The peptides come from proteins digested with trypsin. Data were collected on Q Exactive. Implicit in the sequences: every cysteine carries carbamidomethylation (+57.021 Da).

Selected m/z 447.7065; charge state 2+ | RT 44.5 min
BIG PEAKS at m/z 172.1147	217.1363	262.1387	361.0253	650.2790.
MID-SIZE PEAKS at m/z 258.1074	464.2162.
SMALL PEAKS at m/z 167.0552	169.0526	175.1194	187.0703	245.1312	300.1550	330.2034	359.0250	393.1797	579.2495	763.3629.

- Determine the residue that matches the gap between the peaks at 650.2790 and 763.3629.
  Spacing 113.0839 -> leucine or isoleucine (L/I), residue mass 113.0841.

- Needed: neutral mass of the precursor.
  893.398 Da, which is the difference m/z − 1.00728 multiplied by 2.

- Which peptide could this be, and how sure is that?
  #1 MIADAMDK [0.99]

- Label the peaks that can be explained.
  internal AD (187.0703); a2 (217.1363); b2 (245.1312); internal ADA (258.1074); y2 (262.1387); internal IAD (300.1550); y3 (393.1797); y4 (464.2162); y6 (650.2790); y7 (763.3629)

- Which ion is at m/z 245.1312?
  The m/z 245.1312 peak is b2, meaning the first 2 residues (MI), charge 1+.

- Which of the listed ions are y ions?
  y2, y3, y4, y6 and y7.

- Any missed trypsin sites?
  The peptide contains none.

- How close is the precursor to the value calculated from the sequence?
  That is an error of -0.3 ppm, since the calculated m/z is 447.7066.